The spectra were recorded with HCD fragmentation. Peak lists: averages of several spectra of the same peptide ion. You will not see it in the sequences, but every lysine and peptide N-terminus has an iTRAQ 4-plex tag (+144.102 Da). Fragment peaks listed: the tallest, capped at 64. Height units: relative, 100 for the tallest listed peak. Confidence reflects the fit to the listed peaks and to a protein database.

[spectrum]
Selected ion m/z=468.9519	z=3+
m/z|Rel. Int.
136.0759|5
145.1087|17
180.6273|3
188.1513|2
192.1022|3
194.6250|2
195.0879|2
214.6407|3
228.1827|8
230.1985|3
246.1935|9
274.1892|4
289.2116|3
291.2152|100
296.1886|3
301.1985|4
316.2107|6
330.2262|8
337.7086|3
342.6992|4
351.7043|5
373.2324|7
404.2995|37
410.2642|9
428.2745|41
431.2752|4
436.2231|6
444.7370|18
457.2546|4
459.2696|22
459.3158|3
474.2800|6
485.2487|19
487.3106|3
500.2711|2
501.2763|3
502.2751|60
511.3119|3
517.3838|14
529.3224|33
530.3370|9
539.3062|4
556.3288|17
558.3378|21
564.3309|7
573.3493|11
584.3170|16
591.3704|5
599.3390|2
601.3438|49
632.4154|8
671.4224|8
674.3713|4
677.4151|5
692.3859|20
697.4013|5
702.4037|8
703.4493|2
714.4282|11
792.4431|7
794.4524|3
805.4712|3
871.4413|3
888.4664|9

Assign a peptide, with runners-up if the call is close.
RSVSQADLIK
Est. probability: 0.99

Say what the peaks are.
291.2152 y1, 404.2995 y2, 444.7370 b7++, 556.3288 b4-H2O, 145.1087 whole tag, 517.3838 y3, 888.4664 b7, 632.4154 y4, 702.4037 b5, 436.2231 b7-NH3++, 351.7043 b5++, 342.6992 b5-H2O++, 274.1892 y1-NH3, 487.3106 b3, 501.2763 b8++, 871.4413 b7-NH3, 459.3158 a3, 703.4493 y5, 194.6250 b2++

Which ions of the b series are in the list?
b2, b3, b5, b7 and b8.

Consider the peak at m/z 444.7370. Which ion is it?
Ion: b7++. m/z: 444.7370. Corresponds to the first 7 residues (RSVSQAD), charge 2+.

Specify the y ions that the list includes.
y1, y2, y3, y4 and y5.